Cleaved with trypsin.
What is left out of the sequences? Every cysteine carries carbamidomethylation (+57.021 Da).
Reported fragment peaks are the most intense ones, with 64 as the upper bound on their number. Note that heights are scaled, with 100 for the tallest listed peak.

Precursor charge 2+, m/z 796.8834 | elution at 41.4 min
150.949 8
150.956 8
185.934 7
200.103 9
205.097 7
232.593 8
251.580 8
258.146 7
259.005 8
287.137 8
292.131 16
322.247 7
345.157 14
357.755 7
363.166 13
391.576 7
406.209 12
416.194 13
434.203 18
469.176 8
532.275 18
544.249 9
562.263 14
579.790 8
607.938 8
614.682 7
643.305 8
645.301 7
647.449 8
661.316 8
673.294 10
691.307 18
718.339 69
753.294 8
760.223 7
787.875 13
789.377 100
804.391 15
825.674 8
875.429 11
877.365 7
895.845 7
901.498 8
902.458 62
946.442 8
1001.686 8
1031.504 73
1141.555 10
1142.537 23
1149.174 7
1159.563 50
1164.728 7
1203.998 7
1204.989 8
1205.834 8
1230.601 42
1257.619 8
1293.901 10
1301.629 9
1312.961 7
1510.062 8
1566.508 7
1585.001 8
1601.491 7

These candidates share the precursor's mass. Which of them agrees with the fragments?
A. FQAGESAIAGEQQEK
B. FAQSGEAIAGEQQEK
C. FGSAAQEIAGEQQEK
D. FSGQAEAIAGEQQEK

The peptide is FGSAAQEIAGEQQEK (C).

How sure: 0.99
What each peak is: 532.275 (y(4)+); 661.316 (y(5)+); 718.339 (y(6)+); 789.377 (y(7)+); 902.458 (y(8)+); 1031.504 (y(9)+); 1159.563 (y(10)+); 1230.601 (y(11)+); 1301.629 (y(12)+); 205.097 (b(2)+); 292.131 (b(3)+); 363.166 (b(4)+); 434.203 (b(5)+); 562.263 (b(6)+); 691.307 (b(7)+); 804.391 (b(8)+); 875.429 (b(9)+); 258.146 (y(2)-H2O+); 643.305 (y(5)-H2O+); 1141.555 (y(10)-H2O+); 1142.537 (y(10)-NH3+); 345.157 (b(4)-H2O+); 416.194 (b(5)-H2O+); 544.249 (b(6)-H2O+); 673.294 (b(7)-H2O+); 406.209 (a(5)+); 787.875 (p-H2O++); 200.103 (AQ internal); 287.137 (GSAA internal)